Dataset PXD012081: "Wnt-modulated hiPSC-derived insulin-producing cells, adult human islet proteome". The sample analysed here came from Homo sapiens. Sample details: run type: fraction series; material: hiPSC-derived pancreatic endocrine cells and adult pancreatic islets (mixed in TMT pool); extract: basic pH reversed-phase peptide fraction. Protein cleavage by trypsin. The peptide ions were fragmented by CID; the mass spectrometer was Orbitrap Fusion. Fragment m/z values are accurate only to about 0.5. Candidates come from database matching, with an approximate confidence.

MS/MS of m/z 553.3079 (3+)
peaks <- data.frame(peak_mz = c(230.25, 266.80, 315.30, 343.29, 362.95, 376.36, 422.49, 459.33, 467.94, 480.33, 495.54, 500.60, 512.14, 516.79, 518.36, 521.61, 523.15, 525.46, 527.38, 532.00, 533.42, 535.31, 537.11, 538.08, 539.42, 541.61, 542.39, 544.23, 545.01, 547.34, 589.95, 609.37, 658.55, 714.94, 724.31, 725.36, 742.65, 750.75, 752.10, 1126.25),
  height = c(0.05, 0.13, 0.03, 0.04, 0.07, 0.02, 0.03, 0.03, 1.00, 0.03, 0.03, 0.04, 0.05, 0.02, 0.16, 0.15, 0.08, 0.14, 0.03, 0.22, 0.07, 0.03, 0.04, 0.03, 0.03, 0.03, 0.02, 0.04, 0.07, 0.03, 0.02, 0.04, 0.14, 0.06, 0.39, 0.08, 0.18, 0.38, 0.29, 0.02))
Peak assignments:
y2^2	266.80
a1	315.30
b1	343.29
b4^2	362.95
y5^2	467.94
b2	480.33
y6^2	525.46
precursor-H2O^3	547.34
y7^2	589.95
b3	609.37
y8^2	658.55
b4	724.31
b4 isotope	725.36
b8^2	742.65
Possible sequences:
1) [TMT6plex]-LHEDLC[Carbamidomethyl]EK[TMT6plex]R, secure, 99%
Elemental formula: C65[13C]8H122N18[15N]2O21S; Share of listed intensity explained: 53%; Bond coverage: 6 of 8; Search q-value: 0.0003; Protein match: Leucine-rich repeat-containing protein 47 (LRRC47, Q8N1G4); Protein positions: 362-370; Measured neutral mass: 1656.902 Da; Residues the ladder does not order: L5-E7